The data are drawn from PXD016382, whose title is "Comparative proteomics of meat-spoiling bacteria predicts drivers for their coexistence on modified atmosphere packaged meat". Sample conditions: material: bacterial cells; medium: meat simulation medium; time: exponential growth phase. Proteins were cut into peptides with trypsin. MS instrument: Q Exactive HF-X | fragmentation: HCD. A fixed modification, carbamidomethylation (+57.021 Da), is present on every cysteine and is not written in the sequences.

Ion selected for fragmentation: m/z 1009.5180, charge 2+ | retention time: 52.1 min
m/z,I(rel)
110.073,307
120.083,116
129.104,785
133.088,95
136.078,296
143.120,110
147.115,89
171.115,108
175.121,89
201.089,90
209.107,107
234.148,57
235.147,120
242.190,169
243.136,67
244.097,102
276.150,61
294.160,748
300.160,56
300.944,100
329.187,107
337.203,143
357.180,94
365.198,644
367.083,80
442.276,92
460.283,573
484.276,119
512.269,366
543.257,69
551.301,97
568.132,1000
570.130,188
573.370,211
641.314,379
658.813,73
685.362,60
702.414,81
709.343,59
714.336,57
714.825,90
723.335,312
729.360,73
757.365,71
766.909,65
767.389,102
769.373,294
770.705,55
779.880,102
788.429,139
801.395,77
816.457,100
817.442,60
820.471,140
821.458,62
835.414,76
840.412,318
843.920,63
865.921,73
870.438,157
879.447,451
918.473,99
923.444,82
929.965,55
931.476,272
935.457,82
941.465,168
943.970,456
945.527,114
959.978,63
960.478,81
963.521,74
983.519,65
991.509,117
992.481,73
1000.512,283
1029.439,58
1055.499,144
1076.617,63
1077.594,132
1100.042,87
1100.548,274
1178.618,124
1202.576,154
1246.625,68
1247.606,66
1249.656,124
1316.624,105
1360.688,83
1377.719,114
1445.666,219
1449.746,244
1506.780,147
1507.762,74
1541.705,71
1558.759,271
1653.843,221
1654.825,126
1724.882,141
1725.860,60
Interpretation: VGHAFEQATNFNELKAEL, confident
PTMs: none
Formula: C90H136N24O29
Calculated monoisotopic mass: 2016.9905 Da
Explained intensity: 66%
Bond coverage: 17 of 17
From protein: Glutamyl-tRNA(Gln) amidotransferase subunit A (gatA, A0A1D2L951)
Residues: 466-483
Species: Brochothrix thermosphacta
Neutral mass: 2017.021 Da
Interpreted peaks:
a2 129.104
b3 294.160
b4 365.198
y4 460.283
b17 2+ 943.970
b16 2+ 879.447
b6 641.314
b5 512.269
b8 840.412
b13 2+ 723.335
imm. H 110.073
b7 769.373
precursor-H2O 2+ 1000.512
y16 2+ 931.476
b14 1558.759
y14 1653.843
b13 1445.666
y5 573.370
int. LK 242.190
b9 941.465
b16-H2O 2+ 870.438
b11 1202.576
b10 1055.499
a4 337.203
y15 1724.882
y11 1249.656
y10 1178.618
a5 484.276
imm. F 120.083
y8-H2O 945.527
y12 1377.719
int. KAE 329.187
int. HA 209.107
b12 1316.624
b14 2+ 779.880
int. NE 244.097
y7 816.457
int. NEL 357.180
y4-H2O 442.276
b13-NH3 2+ 714.825
int. AE 201.089
y12-NH3 1360.688
b9-H2O 923.444
b17-NH3 2+ 935.457
y6 702.414
y17 2+ M+1 960.478
b15-NH3 2+ 835.414
y8 963.521
b12 2+ 658.813
y2-H2O 243.136
y17 2+ 959.978
b15 2+ 843.920
b3-H2O 276.150
b13-H2O 2+ 714.336